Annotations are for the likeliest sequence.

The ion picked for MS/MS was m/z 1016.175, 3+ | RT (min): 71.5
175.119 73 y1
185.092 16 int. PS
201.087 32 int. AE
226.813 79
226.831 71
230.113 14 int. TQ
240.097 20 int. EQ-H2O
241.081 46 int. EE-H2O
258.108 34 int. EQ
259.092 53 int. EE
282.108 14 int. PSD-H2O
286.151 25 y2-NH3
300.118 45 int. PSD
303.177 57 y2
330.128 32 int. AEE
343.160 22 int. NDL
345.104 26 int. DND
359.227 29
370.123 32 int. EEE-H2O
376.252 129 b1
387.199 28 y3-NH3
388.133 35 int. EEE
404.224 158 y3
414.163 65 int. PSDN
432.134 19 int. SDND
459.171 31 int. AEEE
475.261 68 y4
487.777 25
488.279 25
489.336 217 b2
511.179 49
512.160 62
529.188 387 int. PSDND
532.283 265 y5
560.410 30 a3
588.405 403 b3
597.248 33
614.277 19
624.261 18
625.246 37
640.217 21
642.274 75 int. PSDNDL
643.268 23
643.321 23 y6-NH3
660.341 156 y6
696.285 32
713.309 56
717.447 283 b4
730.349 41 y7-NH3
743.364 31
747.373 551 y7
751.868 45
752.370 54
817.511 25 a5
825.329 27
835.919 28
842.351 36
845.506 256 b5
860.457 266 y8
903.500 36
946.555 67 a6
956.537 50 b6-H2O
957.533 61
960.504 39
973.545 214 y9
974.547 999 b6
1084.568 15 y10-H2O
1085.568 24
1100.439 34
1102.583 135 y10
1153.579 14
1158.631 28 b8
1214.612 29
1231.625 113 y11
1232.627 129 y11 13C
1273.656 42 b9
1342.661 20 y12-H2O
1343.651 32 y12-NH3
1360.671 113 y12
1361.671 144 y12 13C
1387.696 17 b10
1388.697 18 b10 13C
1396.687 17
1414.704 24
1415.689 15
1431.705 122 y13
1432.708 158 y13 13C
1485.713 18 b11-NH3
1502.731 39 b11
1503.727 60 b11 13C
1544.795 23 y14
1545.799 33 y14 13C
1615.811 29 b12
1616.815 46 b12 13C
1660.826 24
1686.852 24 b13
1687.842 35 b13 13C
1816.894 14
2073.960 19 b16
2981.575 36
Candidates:
- (tmtpro)-ALVEQEPSDNDLAEEELLSQGATQR [confident]
PTMs: a TMTpro tag on the N-terminus; Elemental formula: C121[13C]7H209N33[15N]2O50; Matched intensity: 85%; Bonds covered: 23 of 24; Precursor neutral mass: 3045.503 Da

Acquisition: Protein digestion was performed with trypsin. Recorded on Orbitrap Fusion Lumos.